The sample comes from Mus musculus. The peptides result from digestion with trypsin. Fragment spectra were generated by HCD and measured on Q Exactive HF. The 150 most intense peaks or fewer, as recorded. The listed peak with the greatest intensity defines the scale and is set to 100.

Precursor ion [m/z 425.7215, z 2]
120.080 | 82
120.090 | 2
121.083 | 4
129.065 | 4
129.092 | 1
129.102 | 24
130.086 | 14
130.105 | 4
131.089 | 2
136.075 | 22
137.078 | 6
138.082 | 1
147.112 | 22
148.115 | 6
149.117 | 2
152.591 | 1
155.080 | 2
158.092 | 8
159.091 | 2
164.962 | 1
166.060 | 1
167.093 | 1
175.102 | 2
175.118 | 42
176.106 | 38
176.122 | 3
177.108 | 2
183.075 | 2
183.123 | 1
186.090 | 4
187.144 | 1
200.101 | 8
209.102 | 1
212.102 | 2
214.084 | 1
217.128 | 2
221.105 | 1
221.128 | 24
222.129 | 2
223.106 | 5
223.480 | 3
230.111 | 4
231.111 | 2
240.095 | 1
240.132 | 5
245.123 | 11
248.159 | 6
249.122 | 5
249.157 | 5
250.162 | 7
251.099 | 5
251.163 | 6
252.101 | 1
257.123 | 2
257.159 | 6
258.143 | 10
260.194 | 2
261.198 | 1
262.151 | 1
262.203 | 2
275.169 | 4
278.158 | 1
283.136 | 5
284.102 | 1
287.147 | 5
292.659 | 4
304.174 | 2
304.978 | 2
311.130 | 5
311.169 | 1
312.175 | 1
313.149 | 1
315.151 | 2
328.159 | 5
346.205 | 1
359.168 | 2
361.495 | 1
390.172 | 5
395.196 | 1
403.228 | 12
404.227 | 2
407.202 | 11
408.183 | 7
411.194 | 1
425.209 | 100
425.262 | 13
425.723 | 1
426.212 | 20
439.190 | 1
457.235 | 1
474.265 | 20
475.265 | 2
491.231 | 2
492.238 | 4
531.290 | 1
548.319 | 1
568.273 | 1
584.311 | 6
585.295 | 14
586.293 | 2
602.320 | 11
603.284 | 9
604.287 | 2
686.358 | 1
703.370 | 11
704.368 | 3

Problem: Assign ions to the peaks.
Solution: 120.08 Imm-F | 121.08 Imm-F isotope | 129.07 internal AG | 129.10 y1-H2O | 130.09 y1-NH3 | 130.11 y1-H2O isotope | 131.09 y1-NH3 isotope | 147.11 y1 | 148.12 y1 isotope | 200.10 internal QA | 212.10 internal TQ-H2O | 221.13 a2 | 222.13 a2 isotope | 230.11 internal TQ | 231.11 b2-H2O | 249.12 b2 | 257.12 internal QAG | 257.16 y2-H2O | 258.14 y2-NH3 | 275.17 y2 | 328.16 internal QAGA | 346.21 y3 | 359.17 b3-H2O | 403.23 y4 | 425.72 precursor++ | 457.24 y5-NH3 | 474.27 y5 | 475.27 y5 isotope | 585.30 y6-NH3 | 586.29 y6-NH3 isotope | 602.32 y6 | 703.37 y7 | 704.37 y7 isotope

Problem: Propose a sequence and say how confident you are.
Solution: FTQAGAQK
P(correct): 0.99

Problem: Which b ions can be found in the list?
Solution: b2.

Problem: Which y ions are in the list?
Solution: y1, y2, y3, y4, y5, y6 and y7.

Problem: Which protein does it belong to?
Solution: Zinc finger protein 638 (Znf638, Q61464), residues 394 to 401; the same sequence is also encoded elsewhere (other genes: 1).

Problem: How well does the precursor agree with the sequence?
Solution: -7.1 ppm, based on a calculated m/z of 425.7245.